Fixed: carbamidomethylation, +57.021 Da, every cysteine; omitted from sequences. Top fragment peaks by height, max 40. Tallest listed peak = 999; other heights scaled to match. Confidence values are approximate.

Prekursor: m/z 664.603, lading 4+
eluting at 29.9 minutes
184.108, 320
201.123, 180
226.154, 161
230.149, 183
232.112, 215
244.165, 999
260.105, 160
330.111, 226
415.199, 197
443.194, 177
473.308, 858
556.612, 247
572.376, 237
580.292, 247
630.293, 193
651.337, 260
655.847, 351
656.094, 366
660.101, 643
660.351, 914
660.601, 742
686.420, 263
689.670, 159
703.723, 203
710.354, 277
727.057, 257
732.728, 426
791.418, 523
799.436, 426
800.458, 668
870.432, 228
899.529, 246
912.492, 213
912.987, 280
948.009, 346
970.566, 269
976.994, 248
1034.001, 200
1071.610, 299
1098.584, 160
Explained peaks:
| m/z | ion |
|---|---|
| 201.123 | internal-SL |
| 226.154 | y2-18 |
| 230.149 | internal-TK |
| 232.112 | a2 |
| 244.165 | y2 |
| 260.105 | b2 |
| 330.111 | b3-17 |
| 443.194 | b4-17 |
| 473.308 | y4 |
| 572.376 | y5 |
| 630.293 | b6-18 |
| 660.101 | precursor-18^4+ |
| 660.351 | precursor-17^4+ |
| 660.601 | precursor-17^4+ isotope |
| 686.420 | y6 |
| 703.723 | y19^3+ |
| 710.354 | b13-18^2+ |
| 732.728 | y20^3+ |
| 791.418 | y14^2+ |
| 799.436 | y22^3+ |
| 800.458 | y7 |
| 870.432 | b16-17^2+ |
| 899.529 | y8 |
| 912.492 | y16^2+ |
| 912.987 | y16^2+ isotope |
| 948.009 | y17^2+ |
| 970.566 | y9 |
| 1034.001 | b19-17^2+ |
| 1071.610 | y10 |
| 1098.584 | y20^2+ |
Proposed sequence: QMSLSTLANKPEHFTAVNNVTKPK
Probability correct: 0.99
Elemental formula: C116H191N33O36S
Monoisotopic mass: 2654.3850 Da
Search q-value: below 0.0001
Source protein: Uncharacterized protein (NEZAVI_LOCUS4152, A0A9P0EEJ1)
Protein's organism: Nezara viridula
Precursor neutral mass: 2654.383 Da

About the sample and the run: Sample origin: Nezara viridula. Sample details: material: salivary glands; sex and stage: mature female; extract: soluble protein extract, trypsin digest. Proteins were cut into peptides with trypsin. The instrument was Q Exactive Plus.